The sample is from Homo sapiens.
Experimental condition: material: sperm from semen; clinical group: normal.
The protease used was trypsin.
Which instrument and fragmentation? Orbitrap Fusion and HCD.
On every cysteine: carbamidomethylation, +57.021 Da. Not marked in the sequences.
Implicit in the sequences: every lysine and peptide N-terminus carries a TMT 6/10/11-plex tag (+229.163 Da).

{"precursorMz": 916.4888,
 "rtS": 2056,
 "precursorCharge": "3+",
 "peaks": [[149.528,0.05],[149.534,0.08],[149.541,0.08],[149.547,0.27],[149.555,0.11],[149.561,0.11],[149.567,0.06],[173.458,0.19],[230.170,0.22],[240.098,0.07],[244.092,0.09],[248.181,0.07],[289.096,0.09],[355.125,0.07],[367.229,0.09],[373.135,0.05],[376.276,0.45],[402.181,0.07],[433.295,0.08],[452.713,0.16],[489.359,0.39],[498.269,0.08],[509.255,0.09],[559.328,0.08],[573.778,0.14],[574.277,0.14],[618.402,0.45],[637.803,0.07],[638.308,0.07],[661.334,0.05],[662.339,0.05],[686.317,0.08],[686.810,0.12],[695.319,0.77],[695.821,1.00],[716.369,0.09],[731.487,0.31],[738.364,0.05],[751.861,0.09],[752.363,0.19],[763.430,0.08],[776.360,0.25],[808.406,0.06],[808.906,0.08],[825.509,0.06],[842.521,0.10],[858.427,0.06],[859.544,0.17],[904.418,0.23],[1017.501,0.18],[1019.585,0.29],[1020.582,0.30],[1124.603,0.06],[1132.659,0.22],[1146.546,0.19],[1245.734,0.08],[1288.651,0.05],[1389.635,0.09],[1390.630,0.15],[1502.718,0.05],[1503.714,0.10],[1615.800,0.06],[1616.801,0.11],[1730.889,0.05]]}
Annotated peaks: 376.276 (y1), 489.359 (y2), 618.402 (y3), 731.487 (y4), 859.544 (y5), 1132.659 (y7), 1245.734 (y8), 367.229 (b1), 498.269 (b2), 661.334 (b3), 776.360 (b4), 904.418 (b5), 452.713 (b5(2+)), 1017.501 (b6), 509.255 (b6(2+)), 1146.546 (b7), 573.778 (b7(2+)), 637.803 (b8(2+)), 1389.635 (b9), 695.319 (b9(2+)), 1502.718 (b10), 751.861 (b10(2+)), 1615.800 (b11), 808.406 (b11(2+)), 842.521 (y5-NH3), 686.317 (b9-H2O(2+)), 686.810 (b9-NH3(2+)), 244.092 (DQ internal), 289.096 (CQ internal), 355.125 (EQD-H2O internal), 373.135 (EQD internal), 402.181 (LCQ internal), 230.170 (tag ion), 574.277 (b7(2+)+i), 638.308 (b8(2+)+i), 695.821 (b9(2+)+i), 808.906 (b11(2+)+i), 1390.630 (b9+i), 1616.801 (b11+i)
Peptide candidates:
  HMYDQLEQDLLLCQLELK: very high
Error: +0.2 ppm; Explained intensity: 73%; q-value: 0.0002; Species: Homo sapiens; Precursor neutral mass: 2746.445 Da; Stretches of unproven order: L12-C13